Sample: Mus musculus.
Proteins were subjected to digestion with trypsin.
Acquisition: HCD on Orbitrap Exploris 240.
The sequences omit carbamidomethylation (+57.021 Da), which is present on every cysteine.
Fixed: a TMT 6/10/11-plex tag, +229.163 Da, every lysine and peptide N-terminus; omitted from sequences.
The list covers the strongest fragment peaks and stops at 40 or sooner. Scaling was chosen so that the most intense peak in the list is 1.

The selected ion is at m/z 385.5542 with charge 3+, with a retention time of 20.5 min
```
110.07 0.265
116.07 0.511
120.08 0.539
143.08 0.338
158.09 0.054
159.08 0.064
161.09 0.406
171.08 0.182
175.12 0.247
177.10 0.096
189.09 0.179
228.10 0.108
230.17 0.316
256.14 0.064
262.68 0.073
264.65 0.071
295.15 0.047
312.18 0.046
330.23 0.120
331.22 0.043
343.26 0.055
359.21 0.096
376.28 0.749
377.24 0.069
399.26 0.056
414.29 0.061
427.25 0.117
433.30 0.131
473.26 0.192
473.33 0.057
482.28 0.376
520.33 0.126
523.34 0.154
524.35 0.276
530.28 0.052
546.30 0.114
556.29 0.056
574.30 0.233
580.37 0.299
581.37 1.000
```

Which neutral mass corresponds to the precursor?
A neutral mass of 1153.641 Da follows from (m/z − 1.00728) × 3.

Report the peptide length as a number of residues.
A total of 8 residues.

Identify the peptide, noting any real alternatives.
ENTVGLHR
Estimated probability: 99%

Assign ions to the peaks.
110.07 → imm H
158.09 → y1-NH3
175.12 → y1
230.17 → tag ion
295.15 → y2-NH3
312.18 → y2
331.22 → a1
359.21 → b1
473.26 → b2
482.28 → y4
546.30 → a3
556.29 → b3-H2O
574.30 → b3

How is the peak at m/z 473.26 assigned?
The peak at m/z 473.26 belongs to b2, i.e. the first 2 residues (EN), charge 1+.

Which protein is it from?
Mitochondrial-processing peptidase subunit alpha (Pmpca, Q9DC61), residues 215 to 222.

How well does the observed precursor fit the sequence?
The computed m/z is 385.5542; the error is therefore +0.1 ppm.

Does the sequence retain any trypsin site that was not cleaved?
Count: 0.